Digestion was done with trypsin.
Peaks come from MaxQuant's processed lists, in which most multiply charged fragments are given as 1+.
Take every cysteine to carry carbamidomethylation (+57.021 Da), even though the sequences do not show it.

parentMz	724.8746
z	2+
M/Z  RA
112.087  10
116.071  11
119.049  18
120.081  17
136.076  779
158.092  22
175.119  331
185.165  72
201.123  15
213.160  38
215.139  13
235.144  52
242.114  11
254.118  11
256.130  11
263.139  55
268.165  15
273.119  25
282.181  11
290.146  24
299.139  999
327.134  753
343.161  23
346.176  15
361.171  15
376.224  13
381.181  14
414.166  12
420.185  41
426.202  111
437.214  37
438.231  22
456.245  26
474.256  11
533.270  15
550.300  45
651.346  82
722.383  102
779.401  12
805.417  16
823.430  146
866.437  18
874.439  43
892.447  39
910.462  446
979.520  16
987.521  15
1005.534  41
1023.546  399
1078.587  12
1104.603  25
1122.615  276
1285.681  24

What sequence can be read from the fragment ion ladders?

A precursor at m/z 724.8746 with charge 2+ means a neutral mass of 1447.735 Da.

From the C-terminus, the y series, with water plus one proton (19.018) as its origin:
y1 175.119: +156.101 = R
y2 290.146: +115.027 = D
y3 437.214: +147.068 = F
y4 550.300: +113.086 = L/I
y5 651.346: +101.046 = T
y6 722.383: +71.037 = A
y7 823.430: +101.047 = T
y8 910.462: +87.032 = S
y9 1023.546: +113.084 = L/I
y10 1122.615: +99.069 = V
y11 1285.681: +163.066 = Y
Intact peptide (MH+) less the final y ion: 163.06 = Y

b series, read from the N-terminus, starting from a proton (1.007):
b2 327.134: +326.127 = perhaps Y + Y
b3 426.202: +99.068 = V

YYVLSTATLFDR is the matched peptide, and its calculated mass is 1447.735 Da. The ladders do not distinguish L from I.

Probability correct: 0.99
Peaks accounted for:
112.087,imm R-NH3
120.081,imm F
136.076,imm Y
158.092,y1-NH3
175.119,y1
185.165,internal VL-CO
201.123,internal LS
213.160,internal VL
215.139,internal TL
235.144,internal YV-CO
263.139,internal YV
273.119,y2-NH3
290.146,y2
299.139,a2
327.134,b2
361.171,internal STAT
376.224,internal YVL
420.185,y3-NH3
426.202,b3
437.214,y3
533.270,y4-NH3
550.300,y4
651.346,y5
722.383,y6
805.417,y7-H2O
823.430,y7
892.447,y8-H2O
910.462,y8
1005.534,y9-H2O
1023.546,y9
1104.603,y10-H2O
1122.615,y10
1285.681,y11